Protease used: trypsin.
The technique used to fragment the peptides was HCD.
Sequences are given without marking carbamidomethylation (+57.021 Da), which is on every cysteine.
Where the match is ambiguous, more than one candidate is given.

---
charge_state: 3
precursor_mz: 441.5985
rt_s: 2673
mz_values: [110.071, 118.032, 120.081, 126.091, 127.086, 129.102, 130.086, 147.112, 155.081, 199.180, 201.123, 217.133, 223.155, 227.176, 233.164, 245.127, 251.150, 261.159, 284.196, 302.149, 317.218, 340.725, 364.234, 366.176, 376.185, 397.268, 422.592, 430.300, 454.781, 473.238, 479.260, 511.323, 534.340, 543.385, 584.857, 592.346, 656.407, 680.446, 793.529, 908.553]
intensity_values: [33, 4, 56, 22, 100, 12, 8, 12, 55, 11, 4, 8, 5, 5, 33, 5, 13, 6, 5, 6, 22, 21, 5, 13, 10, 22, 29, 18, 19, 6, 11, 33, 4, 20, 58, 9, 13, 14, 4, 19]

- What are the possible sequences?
  GPFIDLHLLK(+42.01)K
Confidence in the match: 0.90
Also possible: none found

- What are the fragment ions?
  127.086 is a2 | 584.857 is y9++ | 120.081 is Imm-F | 155.081 is b2 | 110.071 is Imm-H | 511.323 is y8++ | 233.164 is int FI-CO | 422.592 is y10+++ | 317.218 is y2 | 126.091 is Imm-K(ac)-NH3 | 397.268 is y6++ | 340.725 is y5++ | 543.385 is y4 | 908.553 is y7 | 454.781 is y7++ | 430.300 is y3 | 680.446 is y5 | 366.176 is int DLH | 251.150 is int LH | 129.102 is y1-H2O | 147.112 is y1 | 479.260 is int IDLH | 199.180 is int LL-CO | 376.185 is int FID | 130.086 is y1-NH3 | 217.133 is int PF-CO | 261.159 is int FI | 302.149 is b3 | 473.238 is int PFID | 223.155 is int LH-CO | 227.176 is int LL | 284.196 is int LK(+42.01) | 364.234 is int LHL | 245.127 is int PF | 793.529 is y6 | 534.340 is int HLLK(+42.01)